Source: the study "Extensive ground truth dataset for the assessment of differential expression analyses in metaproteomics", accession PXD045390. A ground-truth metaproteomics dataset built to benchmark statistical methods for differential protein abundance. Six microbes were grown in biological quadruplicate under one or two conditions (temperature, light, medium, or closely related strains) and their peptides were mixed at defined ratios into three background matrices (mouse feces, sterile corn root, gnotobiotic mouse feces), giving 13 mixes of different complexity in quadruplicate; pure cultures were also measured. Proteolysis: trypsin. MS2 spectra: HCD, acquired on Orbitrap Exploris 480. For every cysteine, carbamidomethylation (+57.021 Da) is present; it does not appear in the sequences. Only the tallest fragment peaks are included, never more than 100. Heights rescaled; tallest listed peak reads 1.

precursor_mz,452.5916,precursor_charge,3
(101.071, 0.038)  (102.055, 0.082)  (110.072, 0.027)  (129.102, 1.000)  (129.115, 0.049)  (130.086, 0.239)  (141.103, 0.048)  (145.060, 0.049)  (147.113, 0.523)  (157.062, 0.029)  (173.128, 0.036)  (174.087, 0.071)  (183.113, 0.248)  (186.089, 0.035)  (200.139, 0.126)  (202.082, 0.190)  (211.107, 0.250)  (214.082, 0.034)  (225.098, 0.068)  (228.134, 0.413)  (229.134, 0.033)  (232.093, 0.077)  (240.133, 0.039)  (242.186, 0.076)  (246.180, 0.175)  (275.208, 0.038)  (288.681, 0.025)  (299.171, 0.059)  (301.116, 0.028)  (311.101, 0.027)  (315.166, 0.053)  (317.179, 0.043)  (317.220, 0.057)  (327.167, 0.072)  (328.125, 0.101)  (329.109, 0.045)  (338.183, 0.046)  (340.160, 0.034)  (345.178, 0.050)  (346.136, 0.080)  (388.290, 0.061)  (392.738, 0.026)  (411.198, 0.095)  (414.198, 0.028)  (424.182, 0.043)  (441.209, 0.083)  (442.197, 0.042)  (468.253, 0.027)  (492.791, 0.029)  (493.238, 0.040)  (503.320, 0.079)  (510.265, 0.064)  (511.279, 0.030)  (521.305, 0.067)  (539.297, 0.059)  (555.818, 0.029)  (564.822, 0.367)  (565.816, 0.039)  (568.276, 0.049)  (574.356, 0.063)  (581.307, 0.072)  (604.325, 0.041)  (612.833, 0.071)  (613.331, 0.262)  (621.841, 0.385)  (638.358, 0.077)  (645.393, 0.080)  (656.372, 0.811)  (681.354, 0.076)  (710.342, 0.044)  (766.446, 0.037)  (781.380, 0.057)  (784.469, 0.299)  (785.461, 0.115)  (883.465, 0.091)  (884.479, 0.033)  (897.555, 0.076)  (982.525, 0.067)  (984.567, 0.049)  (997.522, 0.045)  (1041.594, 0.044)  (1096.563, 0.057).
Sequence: INSGSIKPNQAVK
Assignment confidence: 99%
Competing matches: none close
Modifications: none
Formula: C58H102N18O19
Calculated mass: 1354.7569 Da
Explained intensity: 72%
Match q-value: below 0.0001
Residues whose order the peaks leave open: P8-Q10
Fragment assignments: [(129.102, "y1-H2O"), (656.372, "y6"), (147.113, "y1"), (228.134, "b2"), (621.841, "y12²⁺"), (564.822, "y11²⁺"), (784.469, "y7"), (613.331, "y12-NH3²⁺"), (211.107, "b2-NH3"), (130.086, "y1-NH3"), (202.082, "int. NS"), (246.180, "y2"), (200.139, "a2"), (411.198, "int. PNQA"), (441.209, "b5-H2O"), (346.136, "int. NSGS"), (232.093, "int. SGS"), (242.186, "int. IK"), (897.555, "y8"), (612.833, "y12-H2O²⁺"), (174.087, "int. NS-CO"), (521.305, "y10²⁺"), (510.265, "int. PNQAV"), (299.171, "int. QAV"), (317.220, "y3"), (315.166, "b3"), (345.178, "int. SGSI"), (145.060, "int. SG"), (984.567, "y9"), (1041.594, "y10"), (442.197, "b5-NH3"), (101.071, "immonium Q"), (340.160, "int. PNQ"), (214.082, "int. SGS-H2O"), (511.279, "b10-H2O²⁺"), (492.791, "y9²⁺"), (555.818, "y11-H2O²⁺"), (468.253, "int. KPNQ"), (392.738, "y7²⁺")]